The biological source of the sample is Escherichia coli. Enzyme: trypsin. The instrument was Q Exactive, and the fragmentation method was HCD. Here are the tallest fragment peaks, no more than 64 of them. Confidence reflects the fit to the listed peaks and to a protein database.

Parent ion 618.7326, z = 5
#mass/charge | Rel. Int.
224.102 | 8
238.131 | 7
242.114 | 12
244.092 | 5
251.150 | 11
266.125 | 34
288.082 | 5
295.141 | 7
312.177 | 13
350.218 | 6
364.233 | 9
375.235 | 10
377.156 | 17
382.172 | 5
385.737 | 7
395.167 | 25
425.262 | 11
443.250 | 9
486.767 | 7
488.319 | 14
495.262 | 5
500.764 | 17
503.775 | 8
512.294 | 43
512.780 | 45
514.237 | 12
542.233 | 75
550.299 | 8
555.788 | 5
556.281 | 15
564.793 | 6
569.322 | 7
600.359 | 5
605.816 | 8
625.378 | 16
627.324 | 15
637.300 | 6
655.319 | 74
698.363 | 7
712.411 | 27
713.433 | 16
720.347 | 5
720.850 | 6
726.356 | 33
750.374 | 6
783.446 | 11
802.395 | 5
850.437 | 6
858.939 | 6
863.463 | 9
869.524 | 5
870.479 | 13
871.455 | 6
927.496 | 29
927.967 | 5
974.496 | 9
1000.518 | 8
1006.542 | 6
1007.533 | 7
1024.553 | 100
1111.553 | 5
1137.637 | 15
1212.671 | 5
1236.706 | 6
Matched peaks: 312.177: y2, 425.262: y3, 512.294: y4, 625.378: y5, 712.411: y6, 783.446: y7, 870.479: y8, 927.496: y9, 1024.553: y10, 512.780: y10++, 1137.637: y11, 569.322: y11++, 1236.706: y12, 266.125: b2, 395.167: b3, 542.233: b4, 655.319: b5, 726.356: b6, 802.395: b14++, 858.939: b15++, 1006.542: y10-H2O, 1007.533: y10-NH3, 503.775: y10-H2O++, 377.156: b3-H2O, 238.131: a2, 514.237: a4, 627.324: a5, 698.363: a6, 224.102: PGS-H2O internal, 242.114: PGS internal, 244.092: QD internal, 251.150: IH internal, 288.082: DDG internal, 350.218: VIH internal, 364.233: IHL internal
Leading candidate: [Carbamidomethyl]-HAEFLAQDDGVIHLLHVLPGSASLSLHR
Confidence in the match: 70%
Alternative assignments: none close
Observed mass: 3088.627 Da